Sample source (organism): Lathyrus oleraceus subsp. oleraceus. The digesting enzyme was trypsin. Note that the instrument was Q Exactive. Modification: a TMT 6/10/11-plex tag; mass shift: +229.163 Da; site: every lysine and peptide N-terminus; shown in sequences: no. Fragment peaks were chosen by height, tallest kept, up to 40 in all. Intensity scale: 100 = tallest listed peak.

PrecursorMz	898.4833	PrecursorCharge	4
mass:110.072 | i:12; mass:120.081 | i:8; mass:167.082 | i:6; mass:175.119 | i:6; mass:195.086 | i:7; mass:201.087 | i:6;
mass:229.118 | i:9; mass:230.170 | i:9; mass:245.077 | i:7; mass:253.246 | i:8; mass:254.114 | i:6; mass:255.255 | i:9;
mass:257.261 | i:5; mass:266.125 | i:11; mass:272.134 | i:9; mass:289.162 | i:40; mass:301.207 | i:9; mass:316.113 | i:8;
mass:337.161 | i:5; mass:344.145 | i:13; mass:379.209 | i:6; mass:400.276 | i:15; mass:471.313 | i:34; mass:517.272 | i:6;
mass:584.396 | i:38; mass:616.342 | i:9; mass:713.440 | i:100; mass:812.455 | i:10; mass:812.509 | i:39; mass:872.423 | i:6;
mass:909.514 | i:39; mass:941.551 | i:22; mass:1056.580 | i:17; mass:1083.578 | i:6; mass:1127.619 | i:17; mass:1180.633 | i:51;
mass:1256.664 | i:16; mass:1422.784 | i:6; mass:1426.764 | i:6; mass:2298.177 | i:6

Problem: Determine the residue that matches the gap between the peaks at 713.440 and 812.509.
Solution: The gap comes to 99.069. The residue that fits is valine (V), residue mass 99.068.

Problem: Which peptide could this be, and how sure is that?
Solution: AVAIEVEDAEVAFTTSVAHGAIPSSPPVVLDNR, 0.99

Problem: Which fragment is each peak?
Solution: 175.119 (y1); 289.162 (y2); 517.272 (y4); 616.342 (y5); 909.514 (y8); 1083.578 (y10); 1180.633 (y11); 301.207 (b1); 400.276 (b2); 471.313 (b3); 584.396 (b4); 713.440 (b5); 812.509 (b6); 941.551 (b7); 1056.580 (b8); 1127.619 (b9); 1256.664 (b10); 1426.764 (b12); 2298.177 (b21); 272.134 (y2-NH3); 195.086 (int. HG); 201.087 (int. AE); 229.118 (int. EV); 245.077 (int. ED); 266.125 (int. AHG); 316.113 (int. EDA); 337.161 (int. AHGA); 344.145 (int. VED); 379.209 (int. HGAI); 110.072 (imm. H); 120.081 (imm. F); 230.170 (whole tag)

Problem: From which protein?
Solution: 4-hydroxyphenylpyruvate dioxygenase (KIW84_020466, A0A9D5B8M1, Pisum sativum), residues 208 to 240.

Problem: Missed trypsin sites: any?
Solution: Zero missed sites.

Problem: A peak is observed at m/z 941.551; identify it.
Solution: The ion b7 accounts for m/z 941.551: the first 7 residues (AVAIEVE), charge 1+.